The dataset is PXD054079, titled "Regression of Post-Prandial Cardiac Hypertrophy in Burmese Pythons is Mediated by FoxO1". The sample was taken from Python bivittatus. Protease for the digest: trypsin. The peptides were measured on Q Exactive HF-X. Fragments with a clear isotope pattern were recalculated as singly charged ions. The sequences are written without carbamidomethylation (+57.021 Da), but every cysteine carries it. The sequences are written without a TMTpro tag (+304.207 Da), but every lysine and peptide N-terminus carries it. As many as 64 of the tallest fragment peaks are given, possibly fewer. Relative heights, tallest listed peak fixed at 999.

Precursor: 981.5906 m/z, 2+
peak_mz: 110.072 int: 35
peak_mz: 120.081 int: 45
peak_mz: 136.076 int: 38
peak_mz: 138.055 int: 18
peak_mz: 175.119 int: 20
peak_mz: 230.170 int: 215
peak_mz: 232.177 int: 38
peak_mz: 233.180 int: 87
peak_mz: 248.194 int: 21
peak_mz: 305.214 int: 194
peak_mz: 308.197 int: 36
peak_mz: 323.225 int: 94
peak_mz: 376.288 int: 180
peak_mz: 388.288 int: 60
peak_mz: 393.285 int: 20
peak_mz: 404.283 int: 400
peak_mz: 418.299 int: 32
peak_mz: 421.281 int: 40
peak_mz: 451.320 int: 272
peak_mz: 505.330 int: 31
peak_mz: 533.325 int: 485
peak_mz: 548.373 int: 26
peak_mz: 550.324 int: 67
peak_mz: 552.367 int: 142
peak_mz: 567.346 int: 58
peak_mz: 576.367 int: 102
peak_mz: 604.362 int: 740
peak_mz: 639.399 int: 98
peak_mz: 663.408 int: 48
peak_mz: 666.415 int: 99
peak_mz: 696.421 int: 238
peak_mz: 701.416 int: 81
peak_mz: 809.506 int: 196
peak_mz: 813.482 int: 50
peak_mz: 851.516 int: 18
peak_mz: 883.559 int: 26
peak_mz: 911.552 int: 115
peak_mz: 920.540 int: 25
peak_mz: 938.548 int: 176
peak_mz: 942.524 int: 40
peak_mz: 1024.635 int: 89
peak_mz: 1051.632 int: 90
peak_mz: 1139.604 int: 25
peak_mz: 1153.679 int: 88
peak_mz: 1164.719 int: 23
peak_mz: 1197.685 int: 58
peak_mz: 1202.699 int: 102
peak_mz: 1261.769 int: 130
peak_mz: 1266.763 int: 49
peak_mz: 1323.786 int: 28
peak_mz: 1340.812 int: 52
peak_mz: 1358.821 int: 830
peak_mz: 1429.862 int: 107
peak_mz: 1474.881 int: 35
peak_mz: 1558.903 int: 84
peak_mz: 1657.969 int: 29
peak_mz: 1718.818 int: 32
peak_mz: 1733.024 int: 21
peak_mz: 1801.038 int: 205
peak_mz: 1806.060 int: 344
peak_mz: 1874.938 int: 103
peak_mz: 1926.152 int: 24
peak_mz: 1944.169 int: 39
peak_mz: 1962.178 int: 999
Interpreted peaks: tag ion (305.214) | int PPL (308.197) | a1 (376.288) | b1 (404.283) | int PPLI (421.281) | y1 (451.320) | a2 (505.330) | b2 (533.325) | int PPLIE (550.324) | y2 (552.367) | a3 (576.367) | b3 (604.362) | y3 (639.399) | int PPLIEL (663.408) | y4 (696.421) | b4 (701.416) | y5 (809.506) | a6 (883.559) | b6 (911.552) | y6-H2O (920.540) | y6 (938.548) | b7 (1024.635) | y7 (1051.632) | b8 (1153.679) | y8 (1164.719) | y9 (1261.769) | b9 (1266.763) | b10 (1323.786) | y10-H2O (1340.812) | y10 (1358.821) | y11 (1429.862) | y12 (1558.903) | prec (1962.178)
Shortlist:
- VEAPPLIELGSTK | high, 99%
PTMs: only the fixed ones | Chemical formula: C77[13C]14H154N16[15N]4O26 | Theoretical neutral mass: 1961.1694 Da | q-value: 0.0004 | Protein: Signal-regulatory protein beta-1-like isoform X1 (LOC103052013, A0A9F3W149) | Location: 128-140 | Observed mass: 1961.167 Da